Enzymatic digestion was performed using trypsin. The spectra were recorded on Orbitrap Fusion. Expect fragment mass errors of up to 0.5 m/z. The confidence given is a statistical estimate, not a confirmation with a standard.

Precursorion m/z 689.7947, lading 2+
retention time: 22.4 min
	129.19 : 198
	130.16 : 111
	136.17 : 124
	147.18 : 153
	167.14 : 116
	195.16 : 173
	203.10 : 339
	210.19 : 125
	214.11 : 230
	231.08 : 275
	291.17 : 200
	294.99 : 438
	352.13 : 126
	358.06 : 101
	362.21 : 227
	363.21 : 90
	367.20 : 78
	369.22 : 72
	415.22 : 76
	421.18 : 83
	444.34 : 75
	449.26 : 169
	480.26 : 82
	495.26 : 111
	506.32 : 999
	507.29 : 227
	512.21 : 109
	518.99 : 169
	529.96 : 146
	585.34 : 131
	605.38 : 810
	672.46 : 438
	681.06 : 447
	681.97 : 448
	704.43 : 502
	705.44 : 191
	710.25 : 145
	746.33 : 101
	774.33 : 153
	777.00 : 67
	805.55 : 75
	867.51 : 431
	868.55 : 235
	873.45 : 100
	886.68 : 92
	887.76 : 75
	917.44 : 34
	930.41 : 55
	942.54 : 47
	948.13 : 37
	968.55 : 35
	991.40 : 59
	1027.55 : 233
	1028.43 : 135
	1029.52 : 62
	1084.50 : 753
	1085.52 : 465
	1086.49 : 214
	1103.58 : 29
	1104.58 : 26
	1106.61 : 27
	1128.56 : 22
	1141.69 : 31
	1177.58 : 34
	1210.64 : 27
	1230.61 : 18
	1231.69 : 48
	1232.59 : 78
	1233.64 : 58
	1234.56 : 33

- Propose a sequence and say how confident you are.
  M(ox)M(ox)GC(cam)YVVGSAGSK, 0.99

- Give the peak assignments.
  129.19	y1-H2O
136.17	immonium Y
147.18	y1
291.17	y3
294.99	b2
352.13	b3
362.21	y4
449.26	y5
506.32	y6
507.29	y6+i
512.21	b4
605.38	y7
681.06	precursor-H2O^2
704.43	y8
705.44	y8+i
746.33	a6
774.33	b6
867.51	y9
868.55	y9+i
873.45	b7
930.41	b8
1027.55	y10
1028.43	y10+i
1084.50	y11
1085.52	y11+i
1231.69	y12
1232.59	b12
1233.64	b12+i